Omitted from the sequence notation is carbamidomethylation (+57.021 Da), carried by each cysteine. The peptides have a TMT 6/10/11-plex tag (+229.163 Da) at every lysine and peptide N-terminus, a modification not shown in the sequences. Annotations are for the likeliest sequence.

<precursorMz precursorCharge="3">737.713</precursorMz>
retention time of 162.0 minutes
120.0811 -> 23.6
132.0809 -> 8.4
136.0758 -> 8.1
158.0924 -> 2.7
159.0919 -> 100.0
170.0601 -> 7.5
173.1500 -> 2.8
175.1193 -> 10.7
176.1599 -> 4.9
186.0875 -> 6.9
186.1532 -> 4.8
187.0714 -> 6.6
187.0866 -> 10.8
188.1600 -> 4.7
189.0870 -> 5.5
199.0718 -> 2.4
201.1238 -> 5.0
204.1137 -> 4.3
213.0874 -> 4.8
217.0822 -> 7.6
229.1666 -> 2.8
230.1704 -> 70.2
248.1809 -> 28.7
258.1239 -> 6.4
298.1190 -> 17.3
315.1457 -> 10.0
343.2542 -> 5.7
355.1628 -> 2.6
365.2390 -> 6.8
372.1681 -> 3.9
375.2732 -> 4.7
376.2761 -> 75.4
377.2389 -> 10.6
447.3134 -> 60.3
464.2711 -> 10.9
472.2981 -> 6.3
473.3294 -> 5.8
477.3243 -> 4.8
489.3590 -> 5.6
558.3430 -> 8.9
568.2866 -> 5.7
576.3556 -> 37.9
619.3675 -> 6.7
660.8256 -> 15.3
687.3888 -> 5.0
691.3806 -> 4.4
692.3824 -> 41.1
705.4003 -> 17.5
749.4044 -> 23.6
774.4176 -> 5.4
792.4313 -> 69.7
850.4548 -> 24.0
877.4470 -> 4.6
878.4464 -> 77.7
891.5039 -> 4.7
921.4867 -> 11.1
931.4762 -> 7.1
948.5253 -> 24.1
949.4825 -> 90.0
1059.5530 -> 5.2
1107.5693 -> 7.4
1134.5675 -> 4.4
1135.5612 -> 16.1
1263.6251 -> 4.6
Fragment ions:
376.2761 y1
447.3134 y2
576.3556 y3
705.4003 y4
792.4313 y5
891.5039 y6
948.5253 y7
377.2389 b1
464.2711 b2
692.3824 b4
749.4044 b5
878.4464 b6
949.4825 b7
1135.5612 b8
1263.6251 b9
558.3430 y3-H2O
687.3888 y4-H2O
774.4176 y5-H2O
1059.5530 y8-NH3
931.4762 b7-H2O
850.4548 a6
921.4867 a7
1107.5693 a8
158.0924 internal QG-CO
186.0875 internal QG
187.0714 internal GE
189.0870 internal SE-CO
199.0718 internal SE-H2O
201.1238 internal SL
217.0822 internal SE
258.1239 internal AW
315.1457 internal WQ
372.1681 internal WQG
120.0811 imm F
159.0919 imm W
230.1704 cleaved tag
What it could be:
1. FSLDGEAWQGVSEEAK	0.99
Share of listed intensity explained: 81%; Protein's organism: Homo sapiens; Measured neutral mass: 2210.117 Da; Order not fixed by the main ion series: L3-D4

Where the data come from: The biological source of the sample is Homo sapiens. Conditions of this sample: material: lung tissue; clinical group: never-smoker lung adenocarcinoma without EGFR or ALK alteration; extract: tryptic peptides, high-pH reversed-phase fraction, global proteome; fraction: 12. Digestion enzyme: trypsin. Instrument = Q Exactive; fragmentation = HCD.